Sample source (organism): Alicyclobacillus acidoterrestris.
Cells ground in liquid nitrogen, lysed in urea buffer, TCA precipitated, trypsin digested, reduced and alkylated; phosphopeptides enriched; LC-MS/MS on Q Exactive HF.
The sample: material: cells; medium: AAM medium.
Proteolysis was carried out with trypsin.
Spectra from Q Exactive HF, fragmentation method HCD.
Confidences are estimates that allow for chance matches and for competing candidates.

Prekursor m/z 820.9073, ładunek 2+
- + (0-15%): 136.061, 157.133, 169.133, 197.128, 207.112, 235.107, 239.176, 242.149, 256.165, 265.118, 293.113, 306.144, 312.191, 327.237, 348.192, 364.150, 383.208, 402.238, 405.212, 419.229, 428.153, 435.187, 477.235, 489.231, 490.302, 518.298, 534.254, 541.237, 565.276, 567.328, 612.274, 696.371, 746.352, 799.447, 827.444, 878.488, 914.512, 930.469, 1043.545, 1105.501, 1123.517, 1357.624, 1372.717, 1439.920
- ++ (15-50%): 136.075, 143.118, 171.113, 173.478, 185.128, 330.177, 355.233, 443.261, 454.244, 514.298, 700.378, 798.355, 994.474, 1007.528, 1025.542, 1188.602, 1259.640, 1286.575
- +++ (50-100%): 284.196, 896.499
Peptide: AVIAYEPVWAIGS[+79.9663]GK
Est. probability: 0.99
Mods: phosphorylation on S13
Chemical formula: C74H114N17O23P
Calculated monoisotopic mass: 1639.8011 Da
Precursor mass error: -0.6 ppm
Explained intensity: 83%
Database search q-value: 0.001
Neutral mass: 1639.800 Da
Peaks accounted for: Imm-Y = 136.075; a2 = 143.118; int IA-CO = 157.133; int PV-CO = 169.133; b2 = 171.113; int IA = 185.128; int PV = 197.128; int AY-CO = 207.112; int AY = 235.107; int AIG = 242.149; int YE-CO = 265.118; b3 = 284.196; int YE = 293.113; a4 = 327.237; y4-H3PO4 = 330.177; int IAY = 348.192; b4 = 355.233; int AYE = 364.150; int PVW = 383.208; y4 = 428.153; y5-H3PO4 = 443.261; int PVWA = 454.244; int IAYE = 477.235; y9-NH3++ = 489.231; a5 = 490.302; y6-H3PO4 = 514.298; b5 = 518.298; y5 = 541.237; int PVWAI = 567.328; y6 = 612.274; y7-H3PO4 = 700.378; y7 = 798.355; y8-H3PO4 = 799.447; y9-H3PO4 = 896.499; y9 = 994.474; y10-H3PO4 = 1025.542; y10-H2O = 1105.501; y10 = 1123.517; y11-H3PO4 = 1188.602; y12-H3PO4 = 1259.640; y11 = 1286.575; y12 = 1357.624; y13-H3PO4 = 1372.717